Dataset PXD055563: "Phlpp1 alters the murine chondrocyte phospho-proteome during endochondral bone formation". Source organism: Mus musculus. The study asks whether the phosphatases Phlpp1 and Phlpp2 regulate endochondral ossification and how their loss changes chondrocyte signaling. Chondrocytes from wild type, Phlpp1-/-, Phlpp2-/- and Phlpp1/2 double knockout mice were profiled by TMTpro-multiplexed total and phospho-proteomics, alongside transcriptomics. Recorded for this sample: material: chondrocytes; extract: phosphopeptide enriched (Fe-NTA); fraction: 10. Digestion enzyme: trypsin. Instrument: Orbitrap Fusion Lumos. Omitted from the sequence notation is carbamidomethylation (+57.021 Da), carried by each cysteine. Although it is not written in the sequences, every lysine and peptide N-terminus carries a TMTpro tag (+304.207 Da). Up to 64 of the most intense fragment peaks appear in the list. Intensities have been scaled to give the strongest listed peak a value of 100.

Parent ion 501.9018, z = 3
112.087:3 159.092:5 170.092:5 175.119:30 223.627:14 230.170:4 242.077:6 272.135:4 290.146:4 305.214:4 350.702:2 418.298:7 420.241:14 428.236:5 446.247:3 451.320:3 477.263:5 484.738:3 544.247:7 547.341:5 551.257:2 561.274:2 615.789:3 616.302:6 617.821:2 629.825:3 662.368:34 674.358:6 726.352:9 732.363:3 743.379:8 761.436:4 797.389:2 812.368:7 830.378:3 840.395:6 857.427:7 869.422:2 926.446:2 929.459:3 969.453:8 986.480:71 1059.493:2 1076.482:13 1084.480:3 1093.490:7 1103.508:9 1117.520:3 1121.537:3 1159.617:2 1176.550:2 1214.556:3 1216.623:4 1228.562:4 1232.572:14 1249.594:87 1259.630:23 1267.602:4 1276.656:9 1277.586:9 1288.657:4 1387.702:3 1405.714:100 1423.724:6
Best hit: DGWS(ph)LDRDR [near certain]
PTMs: phosphorylation on S4
Theoretical neutral mass: 1502.6840 Da
Mass error: -0.3 ppm
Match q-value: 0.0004
Protein match: RNA-binding protein 15 (Rbm15, Q0VBL3)
Position in protein: 618-626
Order not shown by the fragments: W3-S4
Peaks accounted for: {"175.119": "y1", "290.146": "y2", "446.247": "y3", "223.627": "y3++", "561.274": "y4", "674.358": "y5", "420.241": "b1", "477.263": "b2", "1214.556": "b7", "272.135": "y2-H2O", "428.236": "y3-H2O", "544.247": "y4-NH3", "743.379": "y6-H3PO4", "929.459": "y7-H3PO4", "986.480": "y8-H3PO4", "732.363": "b4-H3PO4", "616.302": "b8-H3PO4++", "112.087": "imm. R-NH3", "159.092": "imm. W", "305.214": "intact tag"}